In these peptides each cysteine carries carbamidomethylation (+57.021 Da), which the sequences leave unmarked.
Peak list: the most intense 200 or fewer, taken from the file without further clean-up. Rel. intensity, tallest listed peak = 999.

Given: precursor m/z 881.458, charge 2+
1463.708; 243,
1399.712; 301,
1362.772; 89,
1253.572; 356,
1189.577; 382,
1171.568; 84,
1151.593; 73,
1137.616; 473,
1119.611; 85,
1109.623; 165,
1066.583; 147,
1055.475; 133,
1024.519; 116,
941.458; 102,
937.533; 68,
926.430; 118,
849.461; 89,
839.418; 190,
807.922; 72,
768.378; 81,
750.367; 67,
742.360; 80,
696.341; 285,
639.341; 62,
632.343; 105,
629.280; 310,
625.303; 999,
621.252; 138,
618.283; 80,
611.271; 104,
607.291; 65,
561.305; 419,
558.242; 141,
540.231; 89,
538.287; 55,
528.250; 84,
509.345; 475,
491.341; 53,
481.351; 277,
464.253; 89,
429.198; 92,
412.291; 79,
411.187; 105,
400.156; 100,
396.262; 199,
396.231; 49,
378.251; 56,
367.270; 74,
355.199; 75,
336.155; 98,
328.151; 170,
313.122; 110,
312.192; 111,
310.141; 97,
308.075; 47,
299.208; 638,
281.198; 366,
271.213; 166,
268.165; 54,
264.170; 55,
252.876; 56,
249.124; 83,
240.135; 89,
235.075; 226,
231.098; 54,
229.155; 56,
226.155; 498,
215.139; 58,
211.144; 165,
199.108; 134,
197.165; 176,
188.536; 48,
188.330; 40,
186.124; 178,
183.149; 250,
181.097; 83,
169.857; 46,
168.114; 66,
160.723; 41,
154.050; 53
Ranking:
#1 KGIPLPTETEAPKSM[Oxidation]F 0.99
Mods: oxidation on M15; Monoisotopic mass: 1760.9019 Da; Explained intensity: 80%; Bonds covered: 12 of 15; Protein: ATP synthase F(0) complex subunit B1, mitochondrial (asb-1, Q20053); Organism: Caenorhabditis elegans; Neutral mass: 1760.901 Da; Order not shown by the fragments: K1-G2, P6-T7, M15-F16
Peak annotations: 168.114 [b2-18], 181.097 [int PT-18], 183.149 [int IP-28], 186.124 [b2], 199.108 [int PT], 211.144 [int IP], 226.155 [int PK], 231.098 [int TE], 235.075 [int SM[Oxidation]], 249.124 [y2-64], 268.165 [int GIP], 271.213 [a3], 281.198 [b3-18], 299.208 [b3], 310.141 [int PTE-18], 312.192 [int LPT], 313.122 [y2], 328.151 [int PTE], 336.155 [y3-64], 378.251 [b4-18], 396.262 [b4], 400.156 [y3], 429.198 [int PTET], 464.253 [y4-64], 481.351 [a5], 509.345 [b5], 528.250 [y4], 538.287 [int PLPTE], 558.242 [int PTETE], 561.305 [y5-64], 607.291 [y5-18], 618.283 [y11-18^2], 625.303 [y5], 629.280 [int PTETEA], 632.343 [y6-64], 696.341 [y6], 849.461 [precursor-64^2], 926.430 [y8], 937.533 [b9], 1055.475 [y9], 1066.583 [b10], 1109.623 [a11], 1119.611 [b11-18], 1137.616 [b11], 1189.577 [y11-64], 1253.572 [y11], 1362.772 [b13], 1399.712 [y13-64], 1463.708 [y13]

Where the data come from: The sample was prepared from Caenorhabditis elegans. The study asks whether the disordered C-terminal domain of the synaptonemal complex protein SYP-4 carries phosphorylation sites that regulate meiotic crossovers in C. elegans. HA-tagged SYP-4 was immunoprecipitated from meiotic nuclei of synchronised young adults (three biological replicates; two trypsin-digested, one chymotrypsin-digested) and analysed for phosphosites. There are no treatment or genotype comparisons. Sample details: strain: syp-4::ha(ie29); gfp::cosa-1(meIs8); genotype: HA-tagged SYP-4, GFP-tagged COSA-1; material: meiotic nuclei from germline; time: young adult (48 hours after L1); medium: peptone-enriched nematode growth medium with E. coli OP50; treatment: bait: anti-HA antibody (SYP-4::HA); extract: anti-HA immunoprecipitation, in-gel digestion. Proteins were digested with chymotrypsin.